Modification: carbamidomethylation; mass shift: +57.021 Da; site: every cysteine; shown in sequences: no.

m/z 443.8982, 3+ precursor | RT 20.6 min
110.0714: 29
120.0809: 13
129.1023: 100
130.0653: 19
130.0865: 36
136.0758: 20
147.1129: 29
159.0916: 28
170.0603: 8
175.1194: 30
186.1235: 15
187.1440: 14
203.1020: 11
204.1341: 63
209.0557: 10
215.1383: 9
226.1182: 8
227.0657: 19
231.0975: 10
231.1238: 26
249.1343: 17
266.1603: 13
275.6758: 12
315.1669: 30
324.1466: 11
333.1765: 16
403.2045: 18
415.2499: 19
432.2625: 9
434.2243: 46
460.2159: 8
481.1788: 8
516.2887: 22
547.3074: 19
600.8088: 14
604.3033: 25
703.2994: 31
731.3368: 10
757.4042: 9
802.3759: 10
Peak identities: 147.1129 y1 +K, 204.1341 y2 +G, 333.1765 y3 +E, 434.2243 y4 +T, 547.3074 y5 +L, 266.1603 b2 +KH, 129.1023 y1-H2O, 130.0865 y1-NH3, 186.1235 y2-H2O, 315.1669 y3-H2O, 249.1343 b2-NH3, 110.0714 imm. H, 159.0916 imm. W
Peptide call: KHWETTLTEGK
Estimated probability: 99%
Mods: none
Formula: C59H92N16O19
Theoretical neutral mass: 1328.6725 Da
Mass error: +0.2 ppm
Observed mass: 1328.673 Da
Residues the ladder does not order: K1-H2, W3-T6
Further peaks fit a co-eluting peptide: SRSEQDLLNNR, charge 3, m/z 444.56; its peaks: 175.1194 y1, 403.2045 y3, 460.2159 b4, 516.2887 y4, 703.2994 b6

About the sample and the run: The sample: run type: standard. Fragmentation type: HCD. The peptides are synthetic standards.